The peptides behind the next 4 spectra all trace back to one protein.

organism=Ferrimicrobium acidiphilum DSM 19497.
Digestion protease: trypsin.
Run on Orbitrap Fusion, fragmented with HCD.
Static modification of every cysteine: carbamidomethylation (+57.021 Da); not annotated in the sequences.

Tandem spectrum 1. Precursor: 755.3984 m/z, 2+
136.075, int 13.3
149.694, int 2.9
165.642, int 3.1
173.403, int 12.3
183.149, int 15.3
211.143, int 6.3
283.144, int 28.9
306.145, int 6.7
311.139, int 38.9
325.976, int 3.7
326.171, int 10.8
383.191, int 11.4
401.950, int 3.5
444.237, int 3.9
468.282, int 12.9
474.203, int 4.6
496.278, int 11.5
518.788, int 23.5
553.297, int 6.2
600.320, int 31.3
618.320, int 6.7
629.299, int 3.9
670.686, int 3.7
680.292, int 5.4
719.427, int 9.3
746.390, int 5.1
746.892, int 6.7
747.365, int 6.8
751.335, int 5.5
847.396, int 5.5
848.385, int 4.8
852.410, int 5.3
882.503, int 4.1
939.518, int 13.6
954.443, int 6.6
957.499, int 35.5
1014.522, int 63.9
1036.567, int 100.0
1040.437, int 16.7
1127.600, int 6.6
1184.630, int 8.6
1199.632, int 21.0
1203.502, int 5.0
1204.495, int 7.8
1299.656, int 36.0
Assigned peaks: [(1014.52, "y9"), (1299.66, "y12"), (957.50, "y8"), (183.15, "a2"), (468.28, "a5"), (496.28, "b5"), (383.19, "b4"), (326.17, "b3"), (1184.63, "y11"), (747.37, "y6"), (618.32, "y5"), (746.89, "precursor-17^2"), (1127.60, "y10"), (211.14, "b2"), (553.30, "b6"), (746.39, "precursor-18^2")]
Putative peptide: PIDGLGPIESDIQR (prob. 99%)

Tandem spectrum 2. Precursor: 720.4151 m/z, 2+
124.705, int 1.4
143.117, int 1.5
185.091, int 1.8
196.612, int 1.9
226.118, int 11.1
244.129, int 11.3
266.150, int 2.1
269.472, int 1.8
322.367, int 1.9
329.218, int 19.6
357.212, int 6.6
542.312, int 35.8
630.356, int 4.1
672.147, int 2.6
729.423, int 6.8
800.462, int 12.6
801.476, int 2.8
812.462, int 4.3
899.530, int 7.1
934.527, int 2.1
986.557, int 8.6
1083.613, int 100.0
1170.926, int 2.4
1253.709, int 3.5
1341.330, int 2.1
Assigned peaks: [(1083.61, "y10"), (542.31, "y10^2"), (329.22, "a4"), (800.46, "y7"), (244.13, "b3"), (226.12, "b3-18"), (986.56, "y9"), (899.53, "y8"), (729.42, "y6"), (357.21, "b4"), (630.36, "y5"), (1253.71, "y12"), (185.09, "int. PS")]
Putative peptide: VSGLPSVAVNEVLR (prob. 99%)

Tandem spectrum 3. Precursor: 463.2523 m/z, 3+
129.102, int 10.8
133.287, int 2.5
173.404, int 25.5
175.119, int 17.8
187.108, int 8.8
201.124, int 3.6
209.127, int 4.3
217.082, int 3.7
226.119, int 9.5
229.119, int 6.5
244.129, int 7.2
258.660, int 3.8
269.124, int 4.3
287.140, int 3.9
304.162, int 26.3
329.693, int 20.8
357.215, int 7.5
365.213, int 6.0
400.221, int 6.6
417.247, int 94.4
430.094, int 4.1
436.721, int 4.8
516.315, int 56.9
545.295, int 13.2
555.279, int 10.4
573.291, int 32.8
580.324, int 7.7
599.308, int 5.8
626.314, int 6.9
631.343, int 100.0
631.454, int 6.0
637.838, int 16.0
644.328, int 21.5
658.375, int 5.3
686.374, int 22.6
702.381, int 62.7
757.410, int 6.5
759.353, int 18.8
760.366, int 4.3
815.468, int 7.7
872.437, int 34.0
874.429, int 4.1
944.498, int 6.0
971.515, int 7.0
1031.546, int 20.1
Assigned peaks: [(631.34, "y5"), (417.25, "y3"), (702.38, "y6"), (516.32, "y4"), (872.44, "b8"), (573.29, "b5"), (304.16, "y2"), (686.37, "b6"), (1031.55, "y9"), (175.12, "y1"), (637.84, "y11^2"), (545.30, "a5"), (555.28, "b5-18"), (580.32, "y10^2"), (815.47, "y7"), (357.22, "b3"), (244.13, "int. DK"), (971.52, "b9"), (400.22, "y3-17"), (757.41, "b7"), (229.12, "b2"), (944.50, "y8"), (658.38, "a6"), (436.72, "b8^2"), (209.13, "y3^2"), (287.14, "y2-17"), (258.66, "y4^2"), (217.08, "int. SE"), (201.12, "a2")]
Putative peptide: IDKSEIADVIQ[Deamidated]R (prob. 99%)

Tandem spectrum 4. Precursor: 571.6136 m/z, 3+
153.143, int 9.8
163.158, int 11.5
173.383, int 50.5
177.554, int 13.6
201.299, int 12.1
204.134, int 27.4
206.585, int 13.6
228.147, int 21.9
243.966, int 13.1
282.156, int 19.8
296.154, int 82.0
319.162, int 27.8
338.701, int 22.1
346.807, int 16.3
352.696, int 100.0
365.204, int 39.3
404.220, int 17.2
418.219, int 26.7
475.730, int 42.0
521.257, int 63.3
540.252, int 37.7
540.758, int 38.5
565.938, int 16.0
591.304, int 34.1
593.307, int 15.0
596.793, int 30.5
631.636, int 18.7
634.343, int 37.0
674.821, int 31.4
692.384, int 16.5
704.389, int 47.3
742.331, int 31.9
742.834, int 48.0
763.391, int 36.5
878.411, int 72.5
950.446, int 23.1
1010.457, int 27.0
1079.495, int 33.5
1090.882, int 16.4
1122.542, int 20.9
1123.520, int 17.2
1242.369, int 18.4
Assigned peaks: [(352.70, "b6^2"), (296.15, "b5^2"), (878.41, "y8"), (521.26, "y5"), (704.39, "b6"), (475.73, "b8^2"), (365.20, "b3"), (540.76, "b9^2+i"), (540.25, "b9^2"), (634.34, "y6"), (763.39, "y7"), (591.30, "b5"), (1079.50, "b9"), (674.82, "y12^2"), (596.79, "b10^2"), (319.16, "y3"), (204.13, "y2"), (418.22, "b7^2"), (950.45, "b8"), (228.15, "b2"), (1122.54, "y10"), (565.94, "precursor-17^3")]
Putative peptide: ARHPELMDEITTN[Deamidated]GK (prob. 98%)

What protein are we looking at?
ATP synthase subunit alpha (atpA, A0A0D8FX63).

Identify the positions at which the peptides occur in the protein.
IDKSEIADVIQR (7-18), VSGLPSVAVNEVLR (45-58), PIDGLGPIESDIQR (118-131), ARHPELMDEITTNGK (470-484).

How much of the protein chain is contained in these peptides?
55 out of 508 residues (11%).